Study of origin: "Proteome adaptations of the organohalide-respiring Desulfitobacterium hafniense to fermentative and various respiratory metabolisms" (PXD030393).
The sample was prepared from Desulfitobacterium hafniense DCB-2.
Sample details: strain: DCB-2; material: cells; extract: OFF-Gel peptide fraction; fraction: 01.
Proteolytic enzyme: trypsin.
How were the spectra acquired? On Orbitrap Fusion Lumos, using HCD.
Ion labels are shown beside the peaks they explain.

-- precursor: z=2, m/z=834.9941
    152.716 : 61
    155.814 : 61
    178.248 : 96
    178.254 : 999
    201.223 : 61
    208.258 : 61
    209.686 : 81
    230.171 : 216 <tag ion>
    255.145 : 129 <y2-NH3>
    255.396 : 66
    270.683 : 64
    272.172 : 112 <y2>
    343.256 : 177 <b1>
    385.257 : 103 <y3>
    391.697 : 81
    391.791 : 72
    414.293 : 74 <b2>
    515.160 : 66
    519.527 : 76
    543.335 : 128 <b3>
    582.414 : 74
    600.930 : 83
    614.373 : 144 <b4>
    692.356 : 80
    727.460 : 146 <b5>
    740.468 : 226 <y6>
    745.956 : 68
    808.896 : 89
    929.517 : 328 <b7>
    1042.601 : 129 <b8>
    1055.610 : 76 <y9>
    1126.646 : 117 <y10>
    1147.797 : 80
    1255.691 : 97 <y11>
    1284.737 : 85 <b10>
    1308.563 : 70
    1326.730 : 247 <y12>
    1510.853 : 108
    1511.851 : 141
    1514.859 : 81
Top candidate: [+229.1629]-LAEALSDLLELPR
Confidence: very strong, 99%
Mods: a TMT 6/10/11-plex tag on the N-terminus | Chemical formula: C72[13C]4H130N17[15N]O23 | Precursor mass error: +4.5 ppm | Bond coverage: 9 of 12 | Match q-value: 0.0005 | Source protein: Cell division protein (Dhaf_2994, B8FYU4) | Taxon: Desulfitobacterium hafniense | Neutral mass: 1667.974 Da | Cleavage: one end was not made by the enzyme